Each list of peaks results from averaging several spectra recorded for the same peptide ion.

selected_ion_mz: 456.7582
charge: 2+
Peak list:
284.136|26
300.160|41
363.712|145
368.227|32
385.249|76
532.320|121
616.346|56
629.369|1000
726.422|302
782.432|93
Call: WPPFPLR
Confidence: very strong
Modifications: none
Molecular formula: C47H65N11O8
Calculated mass: 911.5018 Da
Intensity explained: 90%
Backbone bonds with an ion: 4 of 6
Order not fixed by the main ion series: P5-R7
Matched peaks: b_2 = 284.14; y_6(2+) = 363.71; y_3-NH3 = 368.23; y_3 = 385.25; y_4 = 532.32; y_5 = 629.37; y_6 = 726.42

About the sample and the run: The sample derives from Zea mays. The experiment used CID for fragmentation.